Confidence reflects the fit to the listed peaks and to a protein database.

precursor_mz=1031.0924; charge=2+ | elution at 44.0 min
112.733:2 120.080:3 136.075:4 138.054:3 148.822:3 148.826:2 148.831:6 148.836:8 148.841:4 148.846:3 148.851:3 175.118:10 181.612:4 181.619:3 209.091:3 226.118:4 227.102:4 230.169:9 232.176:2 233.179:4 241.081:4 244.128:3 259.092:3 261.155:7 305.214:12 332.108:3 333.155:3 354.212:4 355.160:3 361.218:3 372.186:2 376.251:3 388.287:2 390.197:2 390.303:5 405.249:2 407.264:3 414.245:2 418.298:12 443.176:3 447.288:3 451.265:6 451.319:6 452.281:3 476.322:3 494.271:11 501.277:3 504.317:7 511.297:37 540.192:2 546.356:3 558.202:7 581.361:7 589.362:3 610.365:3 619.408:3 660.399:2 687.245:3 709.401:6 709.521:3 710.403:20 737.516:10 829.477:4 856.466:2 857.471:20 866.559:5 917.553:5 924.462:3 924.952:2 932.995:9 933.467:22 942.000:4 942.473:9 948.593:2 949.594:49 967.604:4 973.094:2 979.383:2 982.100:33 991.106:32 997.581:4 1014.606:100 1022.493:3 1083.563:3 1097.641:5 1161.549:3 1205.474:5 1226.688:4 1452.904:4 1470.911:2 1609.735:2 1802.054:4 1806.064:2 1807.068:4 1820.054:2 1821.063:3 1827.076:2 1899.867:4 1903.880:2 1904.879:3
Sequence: [TMTpro]-K[TMTpro]ET[Phospho]PPPLVPPAAR
P(correct): 99%
PTMs: a TMTpro tag on the N-terminus, a TMTpro tag on K1 and phosphorylation on T3
Formula: C79[13C]14H156N19[15N]4O26P
Theoretical neutral mass: 2060.1681 Da
Precursor mass error: +1.1 ppm
Matched intensity: 45%
Cleavages seen: 8 of 12
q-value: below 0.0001
Organism: Homo sapiens
Peaks accounted for: {"175.12": "y1", "305.21": "tag ion", "405.25": "int PPPL", "407.26": "int PPLV", "414.25": "y4", "494.27": "y5-NH3", "504.32": "int PPPLV", "511.30": "y5", "610.37": "y6", "709.52": "a1", "737.52": "b1", "866.56": "b2", "917.55": "y9", "949.59": "b3-H3PO4", "982.10": "precursor-H3PO4(2+)", "997.58": "y10-NH3", "1014.61": "y10", "1097.64": "y11-H3PO4", "1226.69": "y12-H3PO4", "1452.90": "b8-H3PO4"}

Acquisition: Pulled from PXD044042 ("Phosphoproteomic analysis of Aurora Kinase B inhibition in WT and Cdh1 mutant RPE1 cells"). The sample was obtained from Homo sapiens. The study asks how inhibition of Aurora kinase B with barasertib changes protein phosphorylation in wild-type and Cdh1 mutant RPE1 cells. Conditions were multiplexed with TMT16 labelling, and phosphopeptides were enriched and analysed; both runs hold the pooled labelled mix. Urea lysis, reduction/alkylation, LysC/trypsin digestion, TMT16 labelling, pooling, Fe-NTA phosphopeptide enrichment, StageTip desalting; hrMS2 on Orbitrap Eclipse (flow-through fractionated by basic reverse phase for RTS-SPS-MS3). Sample conditions: strain: RPE1; material: cells; tmt mix: wild type and Cdh1 mutant, barasertib and untreated. Digestion protease: trypsin. Which instrument and fragmentation? Orbitrap Eclipse and HCD.